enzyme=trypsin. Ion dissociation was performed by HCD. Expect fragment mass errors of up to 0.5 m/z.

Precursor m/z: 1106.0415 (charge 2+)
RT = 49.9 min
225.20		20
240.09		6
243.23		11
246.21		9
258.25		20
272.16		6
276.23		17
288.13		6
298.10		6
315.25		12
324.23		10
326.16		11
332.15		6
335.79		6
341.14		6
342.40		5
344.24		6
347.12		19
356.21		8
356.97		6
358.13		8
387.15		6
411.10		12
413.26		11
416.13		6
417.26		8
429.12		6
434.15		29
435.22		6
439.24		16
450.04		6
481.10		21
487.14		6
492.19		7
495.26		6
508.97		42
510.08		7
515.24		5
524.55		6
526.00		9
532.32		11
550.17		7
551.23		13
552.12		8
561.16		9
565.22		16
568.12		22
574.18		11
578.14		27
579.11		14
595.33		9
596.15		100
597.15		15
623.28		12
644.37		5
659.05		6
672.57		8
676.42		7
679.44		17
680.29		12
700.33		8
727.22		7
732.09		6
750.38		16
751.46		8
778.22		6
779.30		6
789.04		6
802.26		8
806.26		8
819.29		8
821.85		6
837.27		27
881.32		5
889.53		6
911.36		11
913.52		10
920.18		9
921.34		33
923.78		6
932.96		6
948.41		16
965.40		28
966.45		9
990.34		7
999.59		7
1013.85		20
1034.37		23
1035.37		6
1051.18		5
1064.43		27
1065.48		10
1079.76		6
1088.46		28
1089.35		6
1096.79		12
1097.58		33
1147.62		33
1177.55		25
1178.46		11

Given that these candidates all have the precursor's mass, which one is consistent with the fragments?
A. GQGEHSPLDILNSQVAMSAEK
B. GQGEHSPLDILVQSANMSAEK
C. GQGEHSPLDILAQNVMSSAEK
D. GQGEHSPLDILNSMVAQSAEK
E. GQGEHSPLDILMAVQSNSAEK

Answer B: GQGEHSPLDILVQSANMSAEK. The b and y ion matches total 19 for A, 23 for B, 19 for C, 19 for D and 19 for E.

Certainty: 99%
Peak assignments:
- y2, 276.23
- y3, 347.12
- y4-H2O, 416.13
- y4, 434.15
- y4 13C, 435.22
- a5, 481.10
- b5-NH3, 492.19
- b5 or b10-H2O++, 508.97
- y5, 565.22
- a6, 568.12
- b6-H2O, 578.14
- b6, 596.15
- b6 13C, 597.15
- y7, 750.38
- y7 13C, 751.46
- b8, 806.26
- y8-H2O, 819.29
- y8, 837.27
- b9, 921.34
- y9, 965.40
- y9 13C, 966.45
- b10, 1034.37
- b10 13C, 1035.37
- y10, 1064.43
- y10 13C, 1065.48
- b11, 1147.62
- y11, 1177.55
- y11 13C, 1178.46